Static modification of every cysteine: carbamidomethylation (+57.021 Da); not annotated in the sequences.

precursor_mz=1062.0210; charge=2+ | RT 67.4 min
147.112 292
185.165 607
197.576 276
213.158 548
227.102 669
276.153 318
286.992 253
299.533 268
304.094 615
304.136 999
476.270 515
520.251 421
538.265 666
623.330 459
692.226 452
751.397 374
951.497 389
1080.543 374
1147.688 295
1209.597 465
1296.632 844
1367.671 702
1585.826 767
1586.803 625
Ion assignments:
ion	m/z
y1+ +K	147.112
y2+ +E	276.153
y4+ +SL	476.270
y5+ +F	623.330
y6+ +Q	751.397
y8+ +SL	951.497
y9+ +E	1080.543
y10+ +E	1209.597
y11+ +S	1296.632
y12+ +A	1367.671
b2+ +LV	213.158
a2+	185.165
int(PE)	227.102
Proposed sequence: LVSPETEASEESLQFSLEK
Confidence: 0.99
Chemical formula: C92H147N21O36
Precursor mass error: -2.0 ppm
Protein: TP53-binding protein 1 (TP53BP1, E1BDS6)
Residues: 985-1003
Taxon: Bos taurus
Observed mass: 2122.027 Da
Order taken from the database: L1-V2, S3-E7, S12-L13, S16-L17

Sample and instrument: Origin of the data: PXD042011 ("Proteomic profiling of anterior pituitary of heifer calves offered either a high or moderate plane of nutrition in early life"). The origin of the sample is Bos taurus. Conditions of this sample: material: anterior pituitary; time: 21 weeks of age. The digest was prepared with trypsin. Fragment spectra were generated by HCD and measured on Q Exactive HF.